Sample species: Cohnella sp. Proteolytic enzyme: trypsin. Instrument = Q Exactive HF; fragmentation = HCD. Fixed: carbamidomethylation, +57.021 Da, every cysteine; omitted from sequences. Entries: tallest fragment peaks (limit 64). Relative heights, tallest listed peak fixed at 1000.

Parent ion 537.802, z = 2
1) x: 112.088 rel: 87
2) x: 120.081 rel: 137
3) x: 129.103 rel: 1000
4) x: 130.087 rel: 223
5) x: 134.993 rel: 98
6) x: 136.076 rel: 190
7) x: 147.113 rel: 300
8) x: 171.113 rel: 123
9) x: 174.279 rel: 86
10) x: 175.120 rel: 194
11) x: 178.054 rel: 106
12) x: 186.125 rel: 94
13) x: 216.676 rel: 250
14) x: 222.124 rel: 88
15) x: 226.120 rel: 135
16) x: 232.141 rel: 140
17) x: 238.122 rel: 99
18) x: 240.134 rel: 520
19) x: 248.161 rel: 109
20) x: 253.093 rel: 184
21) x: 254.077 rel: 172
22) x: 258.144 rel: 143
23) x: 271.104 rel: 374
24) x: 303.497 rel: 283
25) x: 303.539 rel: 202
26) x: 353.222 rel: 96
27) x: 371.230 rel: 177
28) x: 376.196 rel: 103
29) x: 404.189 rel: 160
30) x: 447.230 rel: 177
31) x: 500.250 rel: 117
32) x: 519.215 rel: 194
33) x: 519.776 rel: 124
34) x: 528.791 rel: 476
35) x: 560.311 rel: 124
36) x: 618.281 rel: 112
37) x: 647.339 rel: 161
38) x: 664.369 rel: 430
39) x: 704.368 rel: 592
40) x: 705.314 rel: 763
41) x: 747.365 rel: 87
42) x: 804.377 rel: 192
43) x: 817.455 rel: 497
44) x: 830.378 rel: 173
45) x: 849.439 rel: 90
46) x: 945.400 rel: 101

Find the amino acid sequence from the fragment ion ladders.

The precursor is at m/z 537.802, its charge is 2+, and its neutral mass is 1073.589 Da.

y ions in order from the C-terminus, measured from water plus a proton (19.018):
y1 175.120: +156.102 = R
y3 376.196: +201.076 = a gap that may be N + S (this step gives no order)
y4 447.230: +71.034 = A
y5 560.311: +113.081 = L/I
y6 647.339: +87.028 = S
y7 704.368: +57.029 = G
y8 817.455: +113.087 = L/I
Subtracting the last y ion from MH+: 257.14 = a gap that may be E + K, or R + T (this step gives no order)

Take a proton (1.007) as the start and read the b series from the N-terminus:
b2 258.144: +257.137 = a gap that may be E + K, or R + T (this step gives no order)
b3 371.230: +113.086 = L/I

Combined: (257.137 Da)LGSLA(201.076 Da)R. These steps give only the mass of each gap. L stands for leucine or isoleucine, which have the same mass.

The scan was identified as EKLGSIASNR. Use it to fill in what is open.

257.137 = EK (calculated 257.138)
201.076 = SN (calculated 201.075)
Peptide mass: 1073.583 Da (calculated).

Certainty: high, 99%
Labelled peaks:
mz,ion
112.088,immonium R-NH3
175.120,y1
240.134,b2-H2O
258.144,b2
353.222,b3-H2O
371.230,b3
376.196,y3
447.230,y4
528.791,p-H2O 2+
560.311,y5
647.339,y6
704.368,y7
817.455,y8